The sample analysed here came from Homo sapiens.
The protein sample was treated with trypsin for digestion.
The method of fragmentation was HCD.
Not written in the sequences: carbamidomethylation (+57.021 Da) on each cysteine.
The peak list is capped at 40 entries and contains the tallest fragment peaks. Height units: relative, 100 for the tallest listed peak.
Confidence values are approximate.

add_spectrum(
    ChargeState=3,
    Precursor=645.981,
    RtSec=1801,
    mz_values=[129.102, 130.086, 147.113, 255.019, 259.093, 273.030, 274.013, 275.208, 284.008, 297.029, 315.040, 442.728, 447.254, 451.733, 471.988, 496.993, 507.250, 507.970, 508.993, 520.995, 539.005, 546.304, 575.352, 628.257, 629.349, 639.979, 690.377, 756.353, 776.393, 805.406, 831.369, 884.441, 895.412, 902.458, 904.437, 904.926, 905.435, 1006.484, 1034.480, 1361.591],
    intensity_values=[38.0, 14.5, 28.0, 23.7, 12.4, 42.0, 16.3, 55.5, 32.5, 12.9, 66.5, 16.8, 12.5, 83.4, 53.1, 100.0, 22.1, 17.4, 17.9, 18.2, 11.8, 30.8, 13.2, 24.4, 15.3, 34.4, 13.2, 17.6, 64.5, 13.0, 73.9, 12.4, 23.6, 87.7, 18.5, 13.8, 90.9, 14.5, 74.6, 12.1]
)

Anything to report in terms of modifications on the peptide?
None to report.

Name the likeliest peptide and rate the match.
REFLTEEEPDDKGDKK 99%

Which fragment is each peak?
{"129.102": "y1-H2O+", "130.086": "y1-NH3+", "147.113": "y1+", "259.093": "internal-EE", "275.208": "y2+", "442.728": "y8-H2O++", "447.254": "y4+", "451.733": "y8++", "507.250": "y9-H2O++", "546.304": "b4+", "575.352": "y5+", "628.257": "internal-PDDKGD", "639.979": "parent-H2O+++", "690.377": "y6+", "776.393": "b6+", "805.406": "y7+", "831.369": "b14++", "884.441": "y8-H2O+", "895.412": "b15++", "902.458": "y8+", "905.435": "b7+", "1006.484": "a8+", "1034.480": "b8+", "1361.591": "b11+"}

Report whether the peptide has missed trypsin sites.
3 left uncut: after R1, K12 and K15.

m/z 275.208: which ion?
The m/z 275.208 peak is y2+, meaning the last 2 residues (KK), charge 1+.

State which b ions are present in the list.
b4, b6, b7, b8, b11, b14 and b15.

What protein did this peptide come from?
Cyclin-dependent kinase 8 (CDK8, P49336), residues 356 to 371.